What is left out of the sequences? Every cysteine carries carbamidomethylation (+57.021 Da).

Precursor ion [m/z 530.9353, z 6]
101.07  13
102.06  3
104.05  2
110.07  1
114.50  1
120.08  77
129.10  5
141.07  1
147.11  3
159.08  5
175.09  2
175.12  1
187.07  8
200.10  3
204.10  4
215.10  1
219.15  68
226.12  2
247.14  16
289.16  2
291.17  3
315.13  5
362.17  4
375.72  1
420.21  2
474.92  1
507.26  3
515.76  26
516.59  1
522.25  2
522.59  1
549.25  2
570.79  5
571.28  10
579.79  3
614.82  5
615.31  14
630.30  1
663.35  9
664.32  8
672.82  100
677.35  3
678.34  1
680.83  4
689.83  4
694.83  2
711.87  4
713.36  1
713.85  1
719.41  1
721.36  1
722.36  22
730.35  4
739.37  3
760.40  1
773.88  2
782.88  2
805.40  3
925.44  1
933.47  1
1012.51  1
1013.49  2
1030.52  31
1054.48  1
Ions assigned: 120.08 = imm. F | 101.07 = imm. Q | 663.35 = y12²⁺ | 187.07 = b2 | 315.13 = b3 | 159.08 = a2 | 614.82 = y11²⁺ | 689.83 = b13²⁺ | 711.87 = y13²⁺ | 730.35 = b14-H2O²⁺ | 739.37 = b14²⁺ | 102.06 = imm. E | 773.88 = b15-H2O²⁺ | 522.25 = b15³⁺ | 782.88 = b15²⁺ | 474.92 = y13³⁺ | 719.41 = y6 | 630.30 = b12-H2O²⁺ | 110.07 = imm. H | 760.40 = y14²⁺ | 175.12 = y1
Candidate: GEQAPRPAHEFGTVSPPPPPSSTHSIDTKR, probability 90%
Theoretical neutral mass: 3179.5748 Da
Precursor error: -2.1 ppm
Bonds covered: 11 of 29
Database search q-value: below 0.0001
Order not shown by the fragments: G1-E2, A4-T13, P20-H24, S25-K29

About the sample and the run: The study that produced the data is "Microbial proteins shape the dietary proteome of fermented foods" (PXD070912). Conditions of this sample: material: tempeh; extract: SDS lysate, S-Trap tryptic peptides. Peptides were generated by digestion with trypsin. Instrument = Orbitrap Exploris 480; fragmentation = HCD.